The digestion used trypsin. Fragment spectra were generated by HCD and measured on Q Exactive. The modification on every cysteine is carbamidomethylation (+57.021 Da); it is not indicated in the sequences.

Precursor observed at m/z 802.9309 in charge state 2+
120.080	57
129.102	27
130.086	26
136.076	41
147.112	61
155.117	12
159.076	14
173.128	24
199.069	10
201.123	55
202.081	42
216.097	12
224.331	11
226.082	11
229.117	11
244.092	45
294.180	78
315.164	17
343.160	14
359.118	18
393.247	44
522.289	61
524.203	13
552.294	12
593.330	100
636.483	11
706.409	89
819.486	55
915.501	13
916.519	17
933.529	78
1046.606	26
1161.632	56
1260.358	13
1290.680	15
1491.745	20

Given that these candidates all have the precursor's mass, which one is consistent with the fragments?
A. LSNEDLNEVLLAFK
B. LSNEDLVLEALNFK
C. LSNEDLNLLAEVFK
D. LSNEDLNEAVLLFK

Option C: LSNEDLNLLAEVFK. b and y ions matched: 10 for A, 9 for B, 14 for C and 10 for D.

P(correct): 99%
Fragment ions:
147.112: y(1)
294.180: y(2)
393.247: y(3)
522.289: y(4)
593.330: y(5)
706.409: y(6)
819.486: y(7)
933.529: y(8)
1046.606: y(9)
1161.632: y(10)
1290.680: y(11)
1491.745: y(13)
201.123: b(2)
315.164: b(3)
129.102: y(1)-H2O
130.086: y(1)-NH3
916.519: y(8)-NH3
173.128: a(2)
202.081: internal SN
216.097: internal NE-CO
226.082: internal NE-H2O
229.117: internal DL
244.092: internal NE
343.160: internal DLN
359.118: internal NED
120.080: imm F